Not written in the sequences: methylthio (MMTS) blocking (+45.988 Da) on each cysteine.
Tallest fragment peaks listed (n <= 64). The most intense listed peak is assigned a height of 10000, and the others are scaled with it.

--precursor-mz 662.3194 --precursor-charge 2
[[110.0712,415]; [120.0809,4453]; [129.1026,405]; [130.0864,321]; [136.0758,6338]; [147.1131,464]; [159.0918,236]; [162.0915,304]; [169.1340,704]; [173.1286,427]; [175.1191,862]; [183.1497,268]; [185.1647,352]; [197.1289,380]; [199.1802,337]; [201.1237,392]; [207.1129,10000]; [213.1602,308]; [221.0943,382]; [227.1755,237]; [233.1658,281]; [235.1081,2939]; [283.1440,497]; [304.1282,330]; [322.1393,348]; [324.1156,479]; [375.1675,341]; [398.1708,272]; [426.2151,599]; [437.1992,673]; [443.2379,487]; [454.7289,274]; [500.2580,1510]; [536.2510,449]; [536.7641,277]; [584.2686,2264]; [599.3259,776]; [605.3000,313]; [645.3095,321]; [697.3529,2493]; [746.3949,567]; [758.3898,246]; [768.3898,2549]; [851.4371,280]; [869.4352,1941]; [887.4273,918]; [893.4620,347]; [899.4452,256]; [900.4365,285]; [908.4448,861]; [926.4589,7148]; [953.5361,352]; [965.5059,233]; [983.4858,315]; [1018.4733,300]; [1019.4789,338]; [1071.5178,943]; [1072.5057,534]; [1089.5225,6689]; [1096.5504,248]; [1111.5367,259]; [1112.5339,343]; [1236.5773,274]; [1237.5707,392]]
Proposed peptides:
1. SFYGTALFLCR (99%)
PTMs: only the fixed ones
Formula: C61H90N14O15S2
Monoisotopic mass: 1322.6152 Da
Bond coverage: 9 of 10
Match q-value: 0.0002
Protein: Fatty acid synthase (Fasn, P12785)
Location: 1388-1398
Observed mass: 1322.624 Da
Assigned peaks: immonium F at 120.0809 | immonium Y at 136.0758 | y1 at 175.1191 | a2 at 207.1129 | YG internal at 221.0943 | b2 at 235.1081 | YGT-H2O internal at 304.1282 | YGT internal at 322.1393 | y2 at 324.1156 | b3 at 398.1708 | y7-H2O²⁺ at 426.2151 | y3 at 437.1992 | y8-H2O²⁺ at 454.7289 | y4 at 584.2686 | y5 at 697.3529 | y6 at 768.3898 | y7 at 869.4352 | b8 at 887.4273 | y8-H2O at 908.4448 | y8 at 926.4589 | y9-H2O at 1071.5178 | y9-NH3 at 1072.5057 | y9 at 1089.5225

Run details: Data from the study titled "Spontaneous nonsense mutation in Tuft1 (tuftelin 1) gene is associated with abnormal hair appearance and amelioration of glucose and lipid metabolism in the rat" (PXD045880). The sample under study is from Rattus norvegicus. Sample details: strain: BXH6 recombinant inbred; material: liver; genotype: Tuft1 nonsense mutant. Proteolysis: trypsin. The spectra come from Orbitrap Exploris 480, and fragmentation was by HCD.